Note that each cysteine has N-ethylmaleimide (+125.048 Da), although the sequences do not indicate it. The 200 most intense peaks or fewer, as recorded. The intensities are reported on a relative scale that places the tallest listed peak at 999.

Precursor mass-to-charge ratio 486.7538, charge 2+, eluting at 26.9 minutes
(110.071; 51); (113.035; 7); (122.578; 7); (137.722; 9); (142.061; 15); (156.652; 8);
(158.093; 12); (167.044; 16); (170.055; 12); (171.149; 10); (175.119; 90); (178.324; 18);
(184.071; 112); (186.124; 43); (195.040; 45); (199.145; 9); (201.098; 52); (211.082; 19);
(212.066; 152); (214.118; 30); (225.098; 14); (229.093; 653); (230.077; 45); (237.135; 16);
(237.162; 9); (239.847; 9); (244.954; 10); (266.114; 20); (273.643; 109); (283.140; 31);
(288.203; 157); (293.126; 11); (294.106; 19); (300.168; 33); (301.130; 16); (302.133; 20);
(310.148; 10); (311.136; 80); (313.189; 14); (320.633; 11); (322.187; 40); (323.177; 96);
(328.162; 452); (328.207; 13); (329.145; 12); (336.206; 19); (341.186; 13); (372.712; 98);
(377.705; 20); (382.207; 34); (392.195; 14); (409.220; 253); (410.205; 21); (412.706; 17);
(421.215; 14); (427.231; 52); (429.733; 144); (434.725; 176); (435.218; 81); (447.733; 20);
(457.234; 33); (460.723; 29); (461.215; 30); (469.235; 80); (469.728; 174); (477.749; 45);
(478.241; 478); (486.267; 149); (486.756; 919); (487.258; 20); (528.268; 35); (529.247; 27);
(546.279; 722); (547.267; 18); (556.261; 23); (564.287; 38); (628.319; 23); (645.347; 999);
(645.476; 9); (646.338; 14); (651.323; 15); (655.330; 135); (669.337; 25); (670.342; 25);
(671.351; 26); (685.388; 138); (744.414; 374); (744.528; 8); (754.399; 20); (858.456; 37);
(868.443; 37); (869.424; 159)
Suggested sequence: NNVVHSFR - very strong, 99%
Molecular formula: C42H65N15O12 | Theoretical neutral mass: 971.4937 Da | Precursor mass error: -0.7 ppm | Intensity explained: 75% | Observed mass: 971.493 Da | Order not shown by the fragments: none
Peak annotations: y1 175.119 | y2 322.187 | y3 409.220 | y4 546.279 | y4++ 273.643 | y5 645.347 | y5++ 323.177 | y6 744.414 | y6++ 372.712 | y7 858.456 | y7++ 429.733 | b2 229.093 | b3 328.162 | b4 427.231 | b5 564.287 | b6 651.323 | y1-NH3 158.093 | y3-NH3 392.195 | y4-H2O 528.268 | y4-NH3 529.247 | y5-NH3 628.319 | y7-NH3++ 421.215 | b2-H2O 211.082 | b2-NH3 212.066 | b3-H2O 310.148 | b3-NH3 311.136 | b4-NH3 410.205 | b5-NH3 547.267 | a2 201.098 | a3 300.168 | precursor-H2O++ 477.749 | precursor-NH3++ 478.241 | precursor++ 486.756 | int VV-CO 171.149 | int NV-CO 186.124 | int VV 199.145 | int NV 214.118 | int HS 225.098 | int VH 237.135 | int NVV 313.189 | int VVH 336.206 | immonium H 110.071 | precursor++ 13C 487.258

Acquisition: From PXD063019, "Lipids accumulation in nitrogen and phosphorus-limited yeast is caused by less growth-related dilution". Species listed for the study: Yarrowia lipolytica and Rhodotorula toruloides. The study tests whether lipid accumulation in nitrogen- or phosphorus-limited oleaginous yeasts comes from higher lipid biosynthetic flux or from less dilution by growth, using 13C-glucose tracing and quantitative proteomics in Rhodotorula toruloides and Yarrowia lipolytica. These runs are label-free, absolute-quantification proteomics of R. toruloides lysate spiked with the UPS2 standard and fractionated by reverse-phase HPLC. Cryomilled cells lysed in SDS, reduced, NEM-alkylated, methanol-chloroform precipitated, UPS2 spiked, LysC/trypsin digested, medium-pH reverse-phase fractionated into 24 fractions; label-free DDA on nLC-1200 with Orbitrap Fusion Lumos, 90-min gradient. The sample: strain: IFO0880; material: cells; method: label-free data-dependent acquisition, Orbitrap Fusion Lumos. Proteins were cut into peptides with trypsin. Fragmentation | HCD.